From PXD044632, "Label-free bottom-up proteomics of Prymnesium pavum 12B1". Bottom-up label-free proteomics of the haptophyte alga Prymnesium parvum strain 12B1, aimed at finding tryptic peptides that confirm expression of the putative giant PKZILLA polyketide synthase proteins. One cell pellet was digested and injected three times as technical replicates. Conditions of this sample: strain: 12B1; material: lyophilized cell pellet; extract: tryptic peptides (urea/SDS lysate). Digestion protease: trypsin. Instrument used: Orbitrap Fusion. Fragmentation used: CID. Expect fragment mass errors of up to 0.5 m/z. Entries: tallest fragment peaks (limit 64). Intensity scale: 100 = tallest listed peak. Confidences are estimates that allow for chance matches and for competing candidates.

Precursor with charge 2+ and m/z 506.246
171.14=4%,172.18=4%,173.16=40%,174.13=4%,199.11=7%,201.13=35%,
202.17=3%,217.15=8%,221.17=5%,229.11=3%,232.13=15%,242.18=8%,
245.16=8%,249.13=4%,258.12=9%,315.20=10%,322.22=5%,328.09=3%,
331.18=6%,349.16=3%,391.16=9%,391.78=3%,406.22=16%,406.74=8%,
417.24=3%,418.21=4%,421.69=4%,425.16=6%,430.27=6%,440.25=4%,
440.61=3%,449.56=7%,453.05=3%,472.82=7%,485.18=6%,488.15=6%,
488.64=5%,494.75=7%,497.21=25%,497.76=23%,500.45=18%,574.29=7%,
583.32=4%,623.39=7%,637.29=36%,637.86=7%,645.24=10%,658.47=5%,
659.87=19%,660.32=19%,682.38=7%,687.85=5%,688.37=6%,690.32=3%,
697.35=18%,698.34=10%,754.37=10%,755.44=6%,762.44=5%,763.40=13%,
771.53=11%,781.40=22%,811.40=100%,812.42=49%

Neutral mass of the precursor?
M = (m/z − 1.00728) × 2 = 1010.477 Da.

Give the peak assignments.
322.22: y2 +FR | 485.18: y3 +Y | 697.35: y5 +PD | 754.37: y6 +G | 811.40: y7 +G | 406.22: y7^2 | 201.13: b2 +SL | 258.12: b3 +G | 315.20: b4 +G | 690.32: b7 +PDY | 583.32: y4-17 | 173.16: a2 | 497.21: precursor-18^2 | 698.34: y5 M+1 | 755.44: y6 M+1 | 812.42: y7 M+1

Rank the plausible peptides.
1) SLGGPDYFR 98%